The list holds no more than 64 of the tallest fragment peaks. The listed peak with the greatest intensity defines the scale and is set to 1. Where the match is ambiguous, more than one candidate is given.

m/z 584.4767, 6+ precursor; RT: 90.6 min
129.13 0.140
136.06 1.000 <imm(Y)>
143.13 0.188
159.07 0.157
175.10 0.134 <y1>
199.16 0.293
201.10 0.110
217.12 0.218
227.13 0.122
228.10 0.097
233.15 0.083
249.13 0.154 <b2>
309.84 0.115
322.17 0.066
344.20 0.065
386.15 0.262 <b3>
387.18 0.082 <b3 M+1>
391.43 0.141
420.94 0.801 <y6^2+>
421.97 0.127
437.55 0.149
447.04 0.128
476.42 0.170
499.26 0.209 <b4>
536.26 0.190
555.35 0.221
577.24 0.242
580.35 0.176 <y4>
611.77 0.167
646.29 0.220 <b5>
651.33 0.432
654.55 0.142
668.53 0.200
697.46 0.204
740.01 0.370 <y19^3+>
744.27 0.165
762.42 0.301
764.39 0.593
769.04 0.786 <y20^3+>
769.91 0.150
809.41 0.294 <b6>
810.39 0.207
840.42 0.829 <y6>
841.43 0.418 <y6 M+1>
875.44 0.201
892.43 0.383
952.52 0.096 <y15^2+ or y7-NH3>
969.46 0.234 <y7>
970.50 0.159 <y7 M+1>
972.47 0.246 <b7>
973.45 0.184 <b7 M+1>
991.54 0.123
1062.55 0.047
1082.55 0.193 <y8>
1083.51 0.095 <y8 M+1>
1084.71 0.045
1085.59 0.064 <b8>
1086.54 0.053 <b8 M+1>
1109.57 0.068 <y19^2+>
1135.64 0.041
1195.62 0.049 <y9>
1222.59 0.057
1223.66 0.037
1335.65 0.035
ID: TFHIFYYLLSGAGEHLKTDLLLEPYNKYR
Estimated confidence: 99%
Mods: none
Share of listed intensity explained: 52%
Backbone bonds with an ion: 15 of 28
Protein: Myosin-9 (Myh9, Q8VDD5)
Species: Mus musculus

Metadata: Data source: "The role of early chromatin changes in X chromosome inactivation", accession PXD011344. In terms of species, the sample is from Mus musculus. Sample conditions: strain: TX1072 female embryonic stem cell line or derived clone; material: embryonic stem cell nuclear extract; extract: anti-FLAG immunoprecipitation, on-bead digest. Enzyme: trypsin. The peptide ions were fragmented by HCD; the mass spectrometer was Orbitrap Fusion. Fragment m/z values are accurate only to about 0.5.